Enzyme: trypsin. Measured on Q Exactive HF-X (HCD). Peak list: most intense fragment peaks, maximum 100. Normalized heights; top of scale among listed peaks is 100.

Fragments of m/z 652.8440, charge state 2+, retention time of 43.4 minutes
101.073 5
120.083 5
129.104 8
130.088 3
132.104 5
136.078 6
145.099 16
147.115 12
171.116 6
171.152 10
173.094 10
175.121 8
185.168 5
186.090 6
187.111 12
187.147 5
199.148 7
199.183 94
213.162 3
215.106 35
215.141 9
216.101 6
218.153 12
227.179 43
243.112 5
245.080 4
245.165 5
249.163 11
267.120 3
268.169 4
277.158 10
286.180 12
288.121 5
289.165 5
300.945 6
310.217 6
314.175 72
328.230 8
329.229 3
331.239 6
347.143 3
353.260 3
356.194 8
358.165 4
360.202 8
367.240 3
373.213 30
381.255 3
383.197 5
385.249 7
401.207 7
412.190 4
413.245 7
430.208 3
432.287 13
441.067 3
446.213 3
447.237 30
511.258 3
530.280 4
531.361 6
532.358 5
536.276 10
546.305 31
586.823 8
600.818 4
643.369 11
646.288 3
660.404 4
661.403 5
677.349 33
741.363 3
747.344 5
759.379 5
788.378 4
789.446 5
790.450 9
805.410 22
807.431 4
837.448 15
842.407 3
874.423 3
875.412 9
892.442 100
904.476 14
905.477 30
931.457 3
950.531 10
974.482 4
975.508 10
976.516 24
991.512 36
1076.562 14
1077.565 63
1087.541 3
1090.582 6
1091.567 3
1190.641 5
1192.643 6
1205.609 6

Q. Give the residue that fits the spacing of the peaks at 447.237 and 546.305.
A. For a gap of 99.068, the match is valine (V), with residue mass 99.068.

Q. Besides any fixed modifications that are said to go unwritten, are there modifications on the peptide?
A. No modification to report.

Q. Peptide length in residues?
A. It has 12 residues.

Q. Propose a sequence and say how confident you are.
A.
1. VDVVSQMVSANR (secure, 99%)

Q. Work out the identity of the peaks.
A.
- 101.073: imm(Q)
- 175.121: y1+
- 187.111: a2+
- 215.106: b2+
- 286.180: a3+
- 289.165: y2+
- 314.175: b3+
- 347.143: internal-SQM
- 360.202: y3+
- 385.249: a4+
- 401.207: internal-DVVS
- 413.245: b4+
- 430.208: y4-NH3+
- 446.213: internal-VSQM
- 447.237: y4+
- 546.305: y5+
- 677.349: y6+
- 741.363: b7-H2O+
- 759.379: b7+
- 788.378: y7-NH3+
- 805.410: y7+
- 875.412: y8-NH3+
- 892.442: y8+
- 974.482: y9-NH3+
- 991.512: y9+
- 1090.582: y10+
- 1205.609: y11+
Apparently also in the isolation window: LLTADEEVTLAK [z=2] - y1+ 147.115, y2+ 218.153, b2+ 227.179, y3+ 331.239, y4+ 432.287, y6+ 660.404, y7+ 789.446, y8+ 904.476, y9+ 975.508, y10+ 1076.562